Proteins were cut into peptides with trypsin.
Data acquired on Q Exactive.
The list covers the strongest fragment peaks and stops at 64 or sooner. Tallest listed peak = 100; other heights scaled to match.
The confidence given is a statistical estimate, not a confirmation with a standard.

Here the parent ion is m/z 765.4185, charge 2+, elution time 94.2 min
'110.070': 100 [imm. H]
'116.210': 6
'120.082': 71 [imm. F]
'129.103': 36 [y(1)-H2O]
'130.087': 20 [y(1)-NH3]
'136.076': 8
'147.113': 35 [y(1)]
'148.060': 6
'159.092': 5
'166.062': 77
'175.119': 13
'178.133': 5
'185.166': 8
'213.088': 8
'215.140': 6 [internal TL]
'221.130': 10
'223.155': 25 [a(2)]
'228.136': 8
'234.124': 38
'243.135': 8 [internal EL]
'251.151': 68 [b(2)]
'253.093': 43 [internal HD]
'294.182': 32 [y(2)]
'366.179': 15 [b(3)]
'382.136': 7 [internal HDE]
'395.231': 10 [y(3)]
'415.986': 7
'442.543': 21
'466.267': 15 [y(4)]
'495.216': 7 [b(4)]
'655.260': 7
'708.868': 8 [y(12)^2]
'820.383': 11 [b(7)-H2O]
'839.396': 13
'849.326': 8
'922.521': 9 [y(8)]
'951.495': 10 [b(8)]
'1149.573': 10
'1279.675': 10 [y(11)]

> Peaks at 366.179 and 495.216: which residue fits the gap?
Difference 129.037, in line with glutamate (E) (residue mass 129.043).

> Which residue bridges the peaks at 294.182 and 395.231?
The match is threonine (T): gap 101.049, residue mass 101.048.

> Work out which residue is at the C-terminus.
K, that is, lysine.

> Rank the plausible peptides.
  IHDELETLLATFK (confident)

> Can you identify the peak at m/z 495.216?
At m/z 495.216: b(4), corresponding to the first 4 residues (IHDE), charge 1+.